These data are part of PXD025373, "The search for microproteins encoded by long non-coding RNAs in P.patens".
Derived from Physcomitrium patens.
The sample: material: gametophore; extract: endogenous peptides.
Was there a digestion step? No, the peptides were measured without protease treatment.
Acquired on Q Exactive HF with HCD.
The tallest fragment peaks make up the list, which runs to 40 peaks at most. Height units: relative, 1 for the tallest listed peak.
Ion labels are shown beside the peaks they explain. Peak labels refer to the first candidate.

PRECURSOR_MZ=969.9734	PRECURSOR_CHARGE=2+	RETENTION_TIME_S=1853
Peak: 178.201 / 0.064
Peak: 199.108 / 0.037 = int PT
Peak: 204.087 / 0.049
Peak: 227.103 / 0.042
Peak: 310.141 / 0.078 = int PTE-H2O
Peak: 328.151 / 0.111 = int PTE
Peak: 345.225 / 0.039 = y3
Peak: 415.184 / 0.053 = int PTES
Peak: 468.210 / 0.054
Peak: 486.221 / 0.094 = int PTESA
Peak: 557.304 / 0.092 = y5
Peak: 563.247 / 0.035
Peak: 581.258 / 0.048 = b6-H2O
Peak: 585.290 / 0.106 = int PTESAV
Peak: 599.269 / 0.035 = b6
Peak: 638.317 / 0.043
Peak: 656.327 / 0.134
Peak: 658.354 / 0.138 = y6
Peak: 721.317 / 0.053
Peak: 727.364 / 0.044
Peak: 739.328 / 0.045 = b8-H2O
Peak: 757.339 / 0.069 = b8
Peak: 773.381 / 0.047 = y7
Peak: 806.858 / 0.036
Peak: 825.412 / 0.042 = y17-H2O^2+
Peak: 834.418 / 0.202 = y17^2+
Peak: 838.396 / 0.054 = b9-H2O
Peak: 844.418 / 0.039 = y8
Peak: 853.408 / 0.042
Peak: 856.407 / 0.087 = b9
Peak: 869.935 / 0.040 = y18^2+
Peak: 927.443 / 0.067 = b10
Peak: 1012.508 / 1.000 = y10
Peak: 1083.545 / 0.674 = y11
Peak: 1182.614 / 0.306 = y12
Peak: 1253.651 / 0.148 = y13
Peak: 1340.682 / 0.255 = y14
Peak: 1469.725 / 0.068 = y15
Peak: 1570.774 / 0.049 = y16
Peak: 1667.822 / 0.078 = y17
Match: EAAPTESAVAPAADTPDRVA - 99%
Modified residues: none | Chemical formula: C81H131N23O32 | Monoisotopic mass: 1937.9330 Da | Matched intensity: 87% | Bonds covered: 14 of 19 | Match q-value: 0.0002 | Protein: Uncharacterized protein (LOC112275113, A9SP58) | Location: 175-194 | Species: Physcomitrium patens | Measured neutral mass: 1937.932 Da